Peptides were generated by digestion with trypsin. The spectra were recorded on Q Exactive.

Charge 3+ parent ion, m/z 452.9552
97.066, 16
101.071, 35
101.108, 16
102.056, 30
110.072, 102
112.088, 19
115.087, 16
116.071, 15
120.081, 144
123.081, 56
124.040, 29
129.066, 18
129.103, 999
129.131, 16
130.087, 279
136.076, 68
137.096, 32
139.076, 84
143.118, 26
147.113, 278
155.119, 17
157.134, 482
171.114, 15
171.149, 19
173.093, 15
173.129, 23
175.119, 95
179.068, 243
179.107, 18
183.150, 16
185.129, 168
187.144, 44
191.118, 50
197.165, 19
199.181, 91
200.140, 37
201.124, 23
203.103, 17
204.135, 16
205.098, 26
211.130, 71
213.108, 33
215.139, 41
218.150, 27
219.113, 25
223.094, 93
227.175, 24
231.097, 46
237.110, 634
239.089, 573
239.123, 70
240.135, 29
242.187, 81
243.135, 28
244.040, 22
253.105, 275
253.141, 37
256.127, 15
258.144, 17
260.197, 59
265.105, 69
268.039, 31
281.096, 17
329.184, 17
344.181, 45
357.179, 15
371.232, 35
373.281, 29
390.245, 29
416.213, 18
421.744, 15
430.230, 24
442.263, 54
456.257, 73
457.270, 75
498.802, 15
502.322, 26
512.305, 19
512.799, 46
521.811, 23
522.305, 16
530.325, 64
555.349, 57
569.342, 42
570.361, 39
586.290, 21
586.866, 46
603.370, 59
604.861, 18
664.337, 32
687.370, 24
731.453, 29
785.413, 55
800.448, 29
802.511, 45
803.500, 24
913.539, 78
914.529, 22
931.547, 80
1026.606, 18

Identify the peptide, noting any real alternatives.
ALLKEAKTELIK (prob. 0.99)

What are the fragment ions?
y1-H2O (129.103), a2 (157.134), y1-NH3 (130.087), y1 (147.113), b2 (185.129), y2-H2O (242.187), y8 (931.547), y8-H2O (913.539), y8-H2O²⁺ (457.270), y9²⁺ (530.325), y2 (260.197), y5 (603.370), b5 (555.349), int LKEA (442.263), y10²⁺ (586.866), int TEL (344.181), y7 (802.511), y3²⁺ (187.144), int LKE (371.232), immonium E (102.056), y3 (373.281), y4 (502.322), int EAKT (430.230), y9-NH3²⁺ (521.811), y8-NH3 (914.529), int KEA (329.184), immonium K (101.108)